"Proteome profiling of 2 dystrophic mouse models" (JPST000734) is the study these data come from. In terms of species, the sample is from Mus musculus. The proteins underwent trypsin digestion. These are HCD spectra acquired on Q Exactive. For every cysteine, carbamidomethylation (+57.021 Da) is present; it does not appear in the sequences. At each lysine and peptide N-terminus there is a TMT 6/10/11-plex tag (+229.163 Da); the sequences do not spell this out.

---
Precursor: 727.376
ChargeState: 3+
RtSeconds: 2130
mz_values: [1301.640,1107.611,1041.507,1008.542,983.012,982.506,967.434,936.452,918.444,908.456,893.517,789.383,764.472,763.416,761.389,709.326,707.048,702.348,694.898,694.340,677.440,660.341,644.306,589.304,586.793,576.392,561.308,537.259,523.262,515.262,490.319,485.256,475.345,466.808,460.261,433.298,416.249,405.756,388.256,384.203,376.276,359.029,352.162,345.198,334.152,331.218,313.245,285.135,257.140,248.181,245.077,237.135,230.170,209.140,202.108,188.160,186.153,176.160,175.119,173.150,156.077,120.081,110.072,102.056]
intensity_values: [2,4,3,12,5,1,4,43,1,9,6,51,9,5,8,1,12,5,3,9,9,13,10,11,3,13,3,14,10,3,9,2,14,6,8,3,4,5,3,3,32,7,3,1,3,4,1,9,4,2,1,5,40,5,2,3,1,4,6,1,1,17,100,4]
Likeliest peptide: TEEAEFHVDESTTVK - 0.99
Mods: only the fixed ones; Molecular formula: C89[13C]8H152N20[15N]2O34; Bond coverage: 14 of 14; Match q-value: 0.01; Measured neutral mass: 2179.106 Da; Order not fixed by the main ion series: none
Peak identities:
y1: 376.28
y2: 475.35
y3: 576.39
y4: 677.44
y5: 764.47
y6: 893.52
y7: 1008.54
y8: 1107.61
b1: 331.22
b2: 460.26
b3: 589.30
b4: 660.34
b5: 789.38
b6: 936.45
b7++: 537.26
b8++: 586.79
b9++: 644.31
b6-H2O: 918.44
a3: 561.31
a5: 761.39
a6: 908.46
int(HV-CO): 209.14
int(HV): 237.14
int(DE): 245.08
int(FH-CO): 257.14
int(FH): 285.14
int(HVD): 352.16
int(FHV): 384.20
imm(E): 102.06
imm(H): 110.07
imm(F): 120.08
whole tag: 230.17